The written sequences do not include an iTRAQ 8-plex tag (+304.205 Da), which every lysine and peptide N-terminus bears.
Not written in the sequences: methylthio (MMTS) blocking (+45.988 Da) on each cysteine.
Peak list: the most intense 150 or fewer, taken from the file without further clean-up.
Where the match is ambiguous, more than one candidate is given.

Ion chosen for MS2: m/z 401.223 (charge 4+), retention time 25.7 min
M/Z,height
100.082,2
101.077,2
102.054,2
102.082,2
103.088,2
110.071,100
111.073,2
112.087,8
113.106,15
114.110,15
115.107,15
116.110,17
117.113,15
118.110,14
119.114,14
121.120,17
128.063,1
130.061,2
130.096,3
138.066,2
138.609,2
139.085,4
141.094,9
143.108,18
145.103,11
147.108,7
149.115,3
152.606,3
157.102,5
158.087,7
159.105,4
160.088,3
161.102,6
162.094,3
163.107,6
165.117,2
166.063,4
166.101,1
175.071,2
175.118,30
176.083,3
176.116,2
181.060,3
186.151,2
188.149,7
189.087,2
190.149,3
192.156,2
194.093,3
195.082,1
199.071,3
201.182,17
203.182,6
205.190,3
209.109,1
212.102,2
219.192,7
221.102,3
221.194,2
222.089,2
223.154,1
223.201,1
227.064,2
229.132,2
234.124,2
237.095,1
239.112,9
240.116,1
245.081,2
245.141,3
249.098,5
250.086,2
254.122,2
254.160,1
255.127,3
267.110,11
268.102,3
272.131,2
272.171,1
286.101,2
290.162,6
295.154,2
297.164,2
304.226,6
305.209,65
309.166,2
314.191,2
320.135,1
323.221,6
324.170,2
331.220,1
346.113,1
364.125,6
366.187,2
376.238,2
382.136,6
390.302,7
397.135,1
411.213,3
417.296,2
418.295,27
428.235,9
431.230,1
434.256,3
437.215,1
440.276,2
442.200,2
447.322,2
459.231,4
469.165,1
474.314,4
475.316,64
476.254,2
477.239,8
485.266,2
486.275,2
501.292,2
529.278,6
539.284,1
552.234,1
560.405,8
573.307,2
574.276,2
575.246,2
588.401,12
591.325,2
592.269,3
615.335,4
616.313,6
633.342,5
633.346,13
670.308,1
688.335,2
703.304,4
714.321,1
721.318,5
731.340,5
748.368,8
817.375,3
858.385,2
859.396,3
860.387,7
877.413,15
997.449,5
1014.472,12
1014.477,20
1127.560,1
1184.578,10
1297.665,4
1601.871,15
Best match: LGIHEDSTNRR
How sure: very high
Modifications: only the fixed ones | Molecular formula: C59[13C]7H112N23[15N]O22 | Theoretical neutral mass: 1600.8588 Da | Bonds covered: 8 of 10 | Order not shown by the fragments: S7-N9
Marked peaks:
175.12,y1
331.22,y2
633.34,y5
748.37,y6
877.41,y7
1014.47,y8
1127.56,y9
1184.58,y10
418.30,b1
475.32,b2
588.40,b3
485.27,b6^2+
314.19,y2-NH3
428.24,y3-NH3
529.28,y4-NH3
615.34,y5-H2O
616.31,y5-NH3
731.34,y6-NH3
859.40,y7-H2O
860.39,y7-NH3
997.45,y8-NH3
390.30,a1
447.32,a2
560.41,a3
1601.87,precursor
189.09,int ST
239.11,int HE-CO
249.10,int HE-H2O
267.11,int HE
364.13,int HED-H2O
382.14,int HED
437.22,int GIHE
459.23,int STNR
469.17,int HEDS
102.05,imm. E
110.07,imm. H
112.09,imm. R-NH3
113.11,tag reporter
114.11,tag reporter
115.11,tag reporter
116.11,tag reporter
117.11,tag reporter
118.11,tag reporter
119.11,tag reporter
121.12,tag reporter
111.07,imm. H isotope
240.12,int HE-CO isotope

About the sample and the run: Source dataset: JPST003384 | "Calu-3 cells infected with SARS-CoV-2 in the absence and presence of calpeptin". Material from Homo sapiens was analysed. Sample details: strain: Calu-3; material: cells. Proteolysis was carried out with trypsin. MS used: TripleTOF 5600.